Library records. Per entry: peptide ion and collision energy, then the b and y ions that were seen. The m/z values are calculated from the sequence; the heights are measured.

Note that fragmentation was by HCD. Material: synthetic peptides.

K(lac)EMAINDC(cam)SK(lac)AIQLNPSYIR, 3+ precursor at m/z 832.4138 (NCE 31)
990.537/100 "y8+"
175.119/87 "y1+"
749.394/77 "y6+"
635.351/69 "y5+"
862.478/55 "y7+"
1103.621/48 "y9+"
645.328/45 "b5+"
1174.658/35 "y10+"
318.179/32 "y5++"
532.244/28 "b4+"
330.166/26 "b2+"
461.206/24 "b3+"
288.203/23 "y2+"
1161.061/17 "b19++"
451.266/13 "y3+"
437.702/11 "b7++"
517.718/9 "b8++"
759.371/9 "b6+"
538.298/8 "y4+"
552.314/6 "y9++"
661.292/6 "b10++"
874.398/5 "b7+"
1018.018/3 "y17++"
323.167/2 "b5++"
1321.576/1 "b10+"
375.201/1 "y6++"

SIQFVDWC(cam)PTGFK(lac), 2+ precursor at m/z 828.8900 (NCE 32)
621.324/100 "y5+"
329.182/69 "b3+"
201.123/62 "b2+"
476.250/21 "b4+"
575.319/8 "b5+"
690.346/4 "b6+"
664.803/1 "y10++"

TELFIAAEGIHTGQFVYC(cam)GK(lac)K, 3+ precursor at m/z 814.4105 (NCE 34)
231.098/100 "b2+"
344.182/44 "b3+"
404.250/15 "y3+"
491.250/12 "b4+"
147.113/8 "y1+"
347.229/8 "y2+"
1158.561/3 "y9+"
698.838/3 "y11++"
727.344/3 "y5+"
604.334/2 "b5+"
808.409/1 "b15++"

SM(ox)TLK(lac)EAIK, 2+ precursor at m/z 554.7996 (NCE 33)
874.524/100 "y7+"
235.075/53 "b2+"
660.393/52 "y5+"
147.113/43 "y1+"
773.477/37 "y6+"
460.277/28 "y4+"
336.122/16 "b3+"
331.234/15 "y3+"
260.197/9 "y2+"
511.284/6 "y8++"
849.402/4 "b7+"

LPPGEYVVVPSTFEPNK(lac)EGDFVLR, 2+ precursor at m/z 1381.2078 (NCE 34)
1807.886/100 "y15+"
534.340/43 "y4+"
1246.643/32 "y10+"
855.461/28 "b8+"
706.388/25 "y6+"
175.119/18 "y1+"